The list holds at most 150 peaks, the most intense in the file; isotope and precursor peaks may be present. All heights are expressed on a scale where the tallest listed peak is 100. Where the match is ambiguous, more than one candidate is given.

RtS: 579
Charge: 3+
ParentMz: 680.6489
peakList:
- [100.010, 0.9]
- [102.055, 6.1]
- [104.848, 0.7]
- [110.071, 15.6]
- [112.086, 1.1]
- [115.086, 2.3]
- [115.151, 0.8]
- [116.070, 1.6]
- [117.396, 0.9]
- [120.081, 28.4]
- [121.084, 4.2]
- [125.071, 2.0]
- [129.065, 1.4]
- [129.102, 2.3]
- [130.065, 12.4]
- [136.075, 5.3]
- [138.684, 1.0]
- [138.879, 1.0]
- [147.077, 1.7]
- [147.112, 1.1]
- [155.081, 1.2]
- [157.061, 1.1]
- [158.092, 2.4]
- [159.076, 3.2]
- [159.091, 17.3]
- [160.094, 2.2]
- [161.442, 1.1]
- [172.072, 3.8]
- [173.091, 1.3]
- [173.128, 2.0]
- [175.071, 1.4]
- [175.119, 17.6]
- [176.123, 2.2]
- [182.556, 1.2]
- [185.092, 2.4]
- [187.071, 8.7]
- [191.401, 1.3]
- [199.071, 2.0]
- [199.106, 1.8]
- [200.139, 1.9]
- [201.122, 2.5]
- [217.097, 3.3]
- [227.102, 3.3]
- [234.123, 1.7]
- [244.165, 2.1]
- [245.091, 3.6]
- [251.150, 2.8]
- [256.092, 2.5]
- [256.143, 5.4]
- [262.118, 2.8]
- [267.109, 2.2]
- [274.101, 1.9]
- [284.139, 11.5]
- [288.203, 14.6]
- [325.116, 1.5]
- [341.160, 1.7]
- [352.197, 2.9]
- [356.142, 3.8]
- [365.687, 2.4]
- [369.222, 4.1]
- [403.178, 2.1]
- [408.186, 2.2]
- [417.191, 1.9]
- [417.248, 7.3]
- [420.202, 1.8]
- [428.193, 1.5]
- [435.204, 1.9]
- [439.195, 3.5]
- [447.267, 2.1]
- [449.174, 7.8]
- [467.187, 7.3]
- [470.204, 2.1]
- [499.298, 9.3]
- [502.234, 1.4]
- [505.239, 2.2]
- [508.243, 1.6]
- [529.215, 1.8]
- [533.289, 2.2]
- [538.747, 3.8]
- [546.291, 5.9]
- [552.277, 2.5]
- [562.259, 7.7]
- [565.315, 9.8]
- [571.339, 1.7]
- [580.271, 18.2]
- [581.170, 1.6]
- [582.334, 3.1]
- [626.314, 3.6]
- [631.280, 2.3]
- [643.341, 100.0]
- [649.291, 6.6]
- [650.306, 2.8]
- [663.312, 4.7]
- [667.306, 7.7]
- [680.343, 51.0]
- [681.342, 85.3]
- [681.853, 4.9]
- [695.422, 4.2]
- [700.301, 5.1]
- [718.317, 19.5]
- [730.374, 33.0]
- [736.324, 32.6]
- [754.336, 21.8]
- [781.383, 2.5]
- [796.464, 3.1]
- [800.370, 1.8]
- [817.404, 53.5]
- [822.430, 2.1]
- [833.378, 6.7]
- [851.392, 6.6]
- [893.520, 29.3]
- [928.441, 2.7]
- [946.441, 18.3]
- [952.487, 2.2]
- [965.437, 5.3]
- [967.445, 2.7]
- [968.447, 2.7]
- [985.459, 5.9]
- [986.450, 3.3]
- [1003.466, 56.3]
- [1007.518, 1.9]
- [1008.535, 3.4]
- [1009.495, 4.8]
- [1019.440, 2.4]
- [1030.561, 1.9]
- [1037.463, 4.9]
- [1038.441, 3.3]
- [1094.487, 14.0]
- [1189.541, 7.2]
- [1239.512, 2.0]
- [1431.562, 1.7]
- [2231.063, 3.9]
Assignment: EAEHLSSPWGESSPEELR (confidence 0.99)
Modifications: none
Elemental formula: C87H130N24O33
Theoretical neutral mass: 2038.9232 Da
Backbone bonds with an ion: 14 of 17
Observed mass: 2038.925 Da
Peak labels:
643.341  y5
1003.466  y9
817.404  y7
730.374  y6
736.324  b7-H2O
754.336  b7
946.441  y8
580.271  b5
175.119  y1
159.091  imm(W)
110.071  imm(H)
288.203  y2
1094.487  b10
284.139  PW internal
187.071  GE internal
449.174  b4-H2O
562.259  b5-H2O
667.306  b6
417.248  y3
467.187  b4
1189.541  y10
833.378  b8-H2O
649.291  b6-H2O
851.392  b8
102.055  a1
985.459  y9-H2O
546.291  y4
256.143  PW-CO internal
1037.463  b9
356.142  PEE internal
538.747  b10-H2O++
626.314  y5-NH3
439.195  a4
227.102  PE internal
986.450  y9-NH3
159.076  GE-CO internal
251.150  HL internal
928.441  y8-H2O
201.122  LS internal
552.277  a5
256.092  GES-H2O internal
365.687  y6++
185.092  SP internal
158.092  y1-NH3
1019.440  b9-H2O
267.109  EH internal
160.094  imm(W) M+1
176.123  y1 M+1
470.204  PWGE internal
173.128  LS-CO internal
274.101  GES internal
417.191  b8-H2O++
199.106  PE-CO internal
800.370  y7-NH3
341.160  PWG internal
147.077  SS-CO internal
428.193  SPWG internal
175.071  SS internal
502.234  y9++
173.091  a2
157.061  SS-H2O internal
112.086  imm(R-NH3)

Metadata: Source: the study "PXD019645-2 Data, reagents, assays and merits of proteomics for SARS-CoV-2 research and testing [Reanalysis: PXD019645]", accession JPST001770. The protease used was trypsin. Analysis was carried out on Orbitrap Fusion Lumos.